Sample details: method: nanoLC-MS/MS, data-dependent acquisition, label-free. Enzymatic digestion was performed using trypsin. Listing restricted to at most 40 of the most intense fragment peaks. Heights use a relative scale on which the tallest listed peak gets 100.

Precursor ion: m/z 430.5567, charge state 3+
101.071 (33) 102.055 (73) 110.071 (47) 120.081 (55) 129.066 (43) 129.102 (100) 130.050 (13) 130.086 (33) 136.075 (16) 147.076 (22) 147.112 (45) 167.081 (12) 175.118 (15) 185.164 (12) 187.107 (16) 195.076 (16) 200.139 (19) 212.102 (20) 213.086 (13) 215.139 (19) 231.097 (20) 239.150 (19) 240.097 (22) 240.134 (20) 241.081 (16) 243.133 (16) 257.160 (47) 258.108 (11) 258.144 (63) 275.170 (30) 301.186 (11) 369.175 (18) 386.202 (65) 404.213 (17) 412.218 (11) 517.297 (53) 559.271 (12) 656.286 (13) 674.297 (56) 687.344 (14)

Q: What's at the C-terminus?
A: Residue: lysine (K).

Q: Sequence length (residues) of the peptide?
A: Residue count: 11.

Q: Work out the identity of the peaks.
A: 147.112 is y1 | 275.170 is y2 | 404.213 is y3 | 517.297 is y4 | 200.139 is b2 | 301.186 is b3 | 559.271 is b5 | 674.297 is b6 | 129.102 is y1-H2O | 130.086 is y1-NH3 | 257.160 is y2-H2O | 258.144 is y2-NH3 | 386.202 is y3-H2O | 412.218 is b4-H2O | 656.286 is b6-H2O | 101.071 is immonium Q | 102.055 is immonium E

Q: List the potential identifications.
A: KATEEDVLEQK (confidence 99%)

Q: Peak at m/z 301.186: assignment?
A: Peak m/z 301.186 -> b3: the first 3 residues (KAT), charge 1+.

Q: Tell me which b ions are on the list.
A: b2, b3, b5 and b6.

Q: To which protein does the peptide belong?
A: Antithrombin-III (rCG_45963, A6ID68), residues 30 to 40; the same sequence is also encoded elsewhere (other genes: 1).

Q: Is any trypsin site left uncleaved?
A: Cleavage was missed after K1, for a total of 1.